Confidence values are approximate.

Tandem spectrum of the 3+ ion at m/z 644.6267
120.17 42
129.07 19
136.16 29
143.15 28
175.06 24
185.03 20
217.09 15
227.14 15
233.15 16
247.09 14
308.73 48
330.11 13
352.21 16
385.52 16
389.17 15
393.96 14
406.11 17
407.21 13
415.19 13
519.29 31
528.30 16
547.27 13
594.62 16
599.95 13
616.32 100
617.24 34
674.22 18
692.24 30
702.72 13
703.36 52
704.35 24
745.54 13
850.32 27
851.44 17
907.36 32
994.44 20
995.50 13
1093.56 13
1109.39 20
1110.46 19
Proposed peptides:
1) QSSELFMDSGFSPLCQR (prob. 99%)
Mods: none; Molecular formula: C82H126N22O28S2; Monoisotopic mass: 1930.8553 Da; Error: +1.5 ppm; Cleavages seen: 10 of 16; Organism: Xenopus laevis; Measured neutral mass: 1930.858 Da
Marked peaks:
* 120.17 = immonium F
* 175.06 = y_1
* 308.73 = y_5^2+
* 352.21 = y_6^2+
* 389.17 = y_3-NH3
* 406.11 = y_3
* 519.29 = y_4
* 616.32 = y_5
* 617.24 = y_5 13C
* 674.22 = b_6-H2O
* 692.24 = b_6
* 703.36 = y_6
* 704.35 = y_6 13C
* 850.32 = y_7
* 851.44 = y_7 13C
* 907.36 = y_8
* 994.44 = y_9
* 995.50 = y_9 13C
* 1109.39 = y_10

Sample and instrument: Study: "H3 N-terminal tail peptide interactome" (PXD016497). Derived from Xenopus laevis. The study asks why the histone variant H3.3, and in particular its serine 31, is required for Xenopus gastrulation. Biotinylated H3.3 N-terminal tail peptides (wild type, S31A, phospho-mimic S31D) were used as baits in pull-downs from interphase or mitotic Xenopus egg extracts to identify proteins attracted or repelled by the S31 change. The sample: material: egg extract; extract: biotinylated H3.3 N-terminal tail peptide pull-down, streptavidin beads. Cleavage enzyme: trypsin. Recorded with HCD fragmentation (instrument: Orbitrap Fusion). Fragments were measured at unit resolution, so match them within 0.5 m/z.